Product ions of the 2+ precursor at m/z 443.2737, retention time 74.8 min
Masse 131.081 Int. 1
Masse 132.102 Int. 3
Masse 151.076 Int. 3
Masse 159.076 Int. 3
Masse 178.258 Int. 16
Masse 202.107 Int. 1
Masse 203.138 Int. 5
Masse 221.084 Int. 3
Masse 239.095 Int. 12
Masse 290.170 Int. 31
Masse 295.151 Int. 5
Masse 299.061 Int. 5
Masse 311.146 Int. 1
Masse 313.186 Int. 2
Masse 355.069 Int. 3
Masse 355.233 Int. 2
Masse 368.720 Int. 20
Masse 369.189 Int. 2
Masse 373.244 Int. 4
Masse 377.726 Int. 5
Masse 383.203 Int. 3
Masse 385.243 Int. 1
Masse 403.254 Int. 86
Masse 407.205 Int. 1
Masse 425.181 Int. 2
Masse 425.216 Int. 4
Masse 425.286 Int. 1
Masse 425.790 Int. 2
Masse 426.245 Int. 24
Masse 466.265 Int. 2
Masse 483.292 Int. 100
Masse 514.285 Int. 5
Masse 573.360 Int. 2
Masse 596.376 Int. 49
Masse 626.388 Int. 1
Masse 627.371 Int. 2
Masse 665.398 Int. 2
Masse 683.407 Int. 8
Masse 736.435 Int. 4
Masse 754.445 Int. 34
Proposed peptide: IQAGLLSAL
Match confidence: 99%
Molecular formula: C40H72N10O12 | Precursor error: -0.3 ppm | Intensity explained: 73% | Backbone bonds with an ion: 5 of 8 | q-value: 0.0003 | Protein: Bax inhibitor 1 (TMBIM6, P55061) | Species: Homo sapiens
Identified fragments:
| m/z | ion |
|---|---|
| 131.081 | internal SA-CO |
| 132.102 | y1 |
| 159.076 | internal SA |
| 203.138 | y2 |
| 290.170 | y3 |
| 313.186 | b3 |
| 355.233 | internal AGLL |
| 385.243 | y4-H2O |
| 403.254 | y4 |
| 466.265 | b5-NH3 |
| 483.292 | b5 |
| 573.360 | y6 |
| 596.376 | b6 |
| 626.388 | y7-H2O |
| 665.398 | b7-H2O |
| 683.407 | b7 |
| 736.435 | b8-H2O |
| 754.445 | b8 |

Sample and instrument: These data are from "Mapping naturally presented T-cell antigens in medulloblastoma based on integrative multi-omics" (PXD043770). The specimen is from Homo sapiens. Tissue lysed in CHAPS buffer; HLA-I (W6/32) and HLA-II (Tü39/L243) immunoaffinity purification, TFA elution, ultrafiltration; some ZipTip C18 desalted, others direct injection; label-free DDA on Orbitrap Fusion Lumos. Experimental condition: material: brain tumor tissue; clinical group: medulloblastoma; extract: HLA class I immunoprecipitation (W6/32). Take into account that no protease digestion was applied to these peptides. The measurements used Orbitrap Fusion Lumos as the mass spectrometer and CID for fragmentation.